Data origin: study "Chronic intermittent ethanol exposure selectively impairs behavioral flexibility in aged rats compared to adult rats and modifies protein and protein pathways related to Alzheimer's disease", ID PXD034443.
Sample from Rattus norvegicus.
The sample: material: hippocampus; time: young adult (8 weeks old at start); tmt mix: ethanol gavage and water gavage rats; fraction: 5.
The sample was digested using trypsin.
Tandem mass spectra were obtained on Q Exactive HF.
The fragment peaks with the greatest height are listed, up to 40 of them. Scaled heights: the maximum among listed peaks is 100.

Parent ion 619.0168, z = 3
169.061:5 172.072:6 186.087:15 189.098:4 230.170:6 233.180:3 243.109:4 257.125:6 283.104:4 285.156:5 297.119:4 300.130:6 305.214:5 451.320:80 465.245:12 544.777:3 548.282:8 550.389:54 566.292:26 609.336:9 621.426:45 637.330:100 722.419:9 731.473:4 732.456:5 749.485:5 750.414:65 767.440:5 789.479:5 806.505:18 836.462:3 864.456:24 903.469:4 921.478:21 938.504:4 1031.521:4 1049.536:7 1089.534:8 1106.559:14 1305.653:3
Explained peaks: {"172.072": "internal NG", "186.087": "internal GQ", "243.109": "internal GQG", "257.125": "internal GQA", "285.156": "internal ING", "300.130": "internal NGQ", "305.214": "cleaved tag", "451.320": "y1", "465.245": "b1", "548.282": "b2-H2O", "550.389": "y2", "566.292": "b2", "609.336": "a3", "621.426": "y3", "637.330": "b3", "722.419": "a4", "731.473": "y4-H2O", "732.456": "y4-NH3", "749.485": "y4", "750.414": "b4", "789.479": "y5-NH3", "806.505": "y5", "836.462": "a5", "864.456": "b5", "903.469": "b6-H2O", "921.478": "b6", "1031.521": "b7-H2O", "1049.536": "b7", "1089.534": "b8-NH3", "1106.559": "b8", "1305.653": "b10"}
Proposed sequence: [TMTpro]-C[Carbamidomethyl]TAINGQGQAVK[TMTpro]
Match probability: 99%
Formula: C66[13C]14H137N19[15N]4O24S
Calculated mass: 1854.0279 Da
Cleavages seen: 11 of 11
Neutral mass: 1854.029 Da
Residues whose order the peaks leave open: none